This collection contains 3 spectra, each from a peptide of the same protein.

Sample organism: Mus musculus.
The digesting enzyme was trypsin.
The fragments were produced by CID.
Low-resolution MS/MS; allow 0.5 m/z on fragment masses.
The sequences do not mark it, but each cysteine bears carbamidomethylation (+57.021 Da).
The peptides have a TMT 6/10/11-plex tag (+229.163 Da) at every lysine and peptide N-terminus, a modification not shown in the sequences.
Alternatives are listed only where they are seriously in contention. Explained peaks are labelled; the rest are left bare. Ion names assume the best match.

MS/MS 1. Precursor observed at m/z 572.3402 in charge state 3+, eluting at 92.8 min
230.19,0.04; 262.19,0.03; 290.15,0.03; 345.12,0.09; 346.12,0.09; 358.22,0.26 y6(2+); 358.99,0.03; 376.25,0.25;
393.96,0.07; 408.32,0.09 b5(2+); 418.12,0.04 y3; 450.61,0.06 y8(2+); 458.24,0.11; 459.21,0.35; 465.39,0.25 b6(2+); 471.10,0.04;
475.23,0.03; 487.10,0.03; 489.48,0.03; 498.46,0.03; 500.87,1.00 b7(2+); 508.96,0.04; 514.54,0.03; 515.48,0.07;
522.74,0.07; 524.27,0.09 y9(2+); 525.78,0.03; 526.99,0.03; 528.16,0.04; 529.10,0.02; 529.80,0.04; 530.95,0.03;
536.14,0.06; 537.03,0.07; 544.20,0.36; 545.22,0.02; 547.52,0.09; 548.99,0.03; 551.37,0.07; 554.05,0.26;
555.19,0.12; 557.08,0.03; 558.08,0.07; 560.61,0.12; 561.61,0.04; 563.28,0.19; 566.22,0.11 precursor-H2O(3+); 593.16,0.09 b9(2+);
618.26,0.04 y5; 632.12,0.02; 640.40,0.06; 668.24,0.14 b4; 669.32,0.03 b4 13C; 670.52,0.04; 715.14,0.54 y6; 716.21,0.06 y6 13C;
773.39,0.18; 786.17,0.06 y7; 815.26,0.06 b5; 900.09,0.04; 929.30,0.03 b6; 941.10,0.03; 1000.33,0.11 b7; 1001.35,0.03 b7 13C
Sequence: VLIIFNAPSLQDR - 99%

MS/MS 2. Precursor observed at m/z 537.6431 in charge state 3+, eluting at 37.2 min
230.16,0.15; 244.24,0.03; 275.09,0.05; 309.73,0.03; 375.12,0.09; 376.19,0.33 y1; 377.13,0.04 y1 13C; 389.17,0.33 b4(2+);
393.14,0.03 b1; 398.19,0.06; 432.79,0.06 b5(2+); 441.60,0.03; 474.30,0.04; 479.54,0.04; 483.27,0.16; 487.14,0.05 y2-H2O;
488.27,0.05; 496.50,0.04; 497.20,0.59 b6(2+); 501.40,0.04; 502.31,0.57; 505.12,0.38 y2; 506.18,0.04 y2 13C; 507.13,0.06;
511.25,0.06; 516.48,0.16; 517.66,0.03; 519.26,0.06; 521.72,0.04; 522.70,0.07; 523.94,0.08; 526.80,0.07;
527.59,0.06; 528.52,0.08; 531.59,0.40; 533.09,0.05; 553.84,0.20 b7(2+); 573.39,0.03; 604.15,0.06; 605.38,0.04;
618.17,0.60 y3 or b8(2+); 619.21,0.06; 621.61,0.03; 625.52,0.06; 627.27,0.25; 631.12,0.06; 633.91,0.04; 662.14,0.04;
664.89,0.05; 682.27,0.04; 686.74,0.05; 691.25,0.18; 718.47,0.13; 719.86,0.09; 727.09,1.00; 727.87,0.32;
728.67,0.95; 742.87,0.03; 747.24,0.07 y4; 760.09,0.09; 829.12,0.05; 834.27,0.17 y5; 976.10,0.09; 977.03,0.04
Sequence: YRVESELEK - 99%

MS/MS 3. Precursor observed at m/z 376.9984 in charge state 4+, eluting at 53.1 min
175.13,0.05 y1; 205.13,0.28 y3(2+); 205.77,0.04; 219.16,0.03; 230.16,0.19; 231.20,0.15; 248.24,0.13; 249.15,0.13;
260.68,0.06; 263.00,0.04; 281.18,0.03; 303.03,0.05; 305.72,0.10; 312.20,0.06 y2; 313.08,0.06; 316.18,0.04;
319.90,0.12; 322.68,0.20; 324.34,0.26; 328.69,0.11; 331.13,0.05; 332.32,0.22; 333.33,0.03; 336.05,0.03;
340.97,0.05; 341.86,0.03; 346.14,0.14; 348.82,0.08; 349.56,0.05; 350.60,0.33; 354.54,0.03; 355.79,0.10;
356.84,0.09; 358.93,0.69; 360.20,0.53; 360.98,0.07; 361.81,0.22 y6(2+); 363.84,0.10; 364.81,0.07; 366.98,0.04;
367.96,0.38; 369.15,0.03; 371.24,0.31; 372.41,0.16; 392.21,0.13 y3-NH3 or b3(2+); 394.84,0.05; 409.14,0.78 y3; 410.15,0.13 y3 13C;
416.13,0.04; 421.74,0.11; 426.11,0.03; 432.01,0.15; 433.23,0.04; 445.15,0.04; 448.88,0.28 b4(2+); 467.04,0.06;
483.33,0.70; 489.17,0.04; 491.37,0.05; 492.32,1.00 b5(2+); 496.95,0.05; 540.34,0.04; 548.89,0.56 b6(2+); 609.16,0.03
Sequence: KPVLSLPHR - 95%

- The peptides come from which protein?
  IQ motif and SEC7 domain-containing protein 2 (Iqsec2, Q5DU25).

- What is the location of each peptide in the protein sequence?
  KPVLSLPHR (952-960), VLIIFNAPSLQDR (1047-1059), YRVESELEK (1079-1087).

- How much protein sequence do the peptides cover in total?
  The protein has 1478 residues and they cover 31 of them (2%).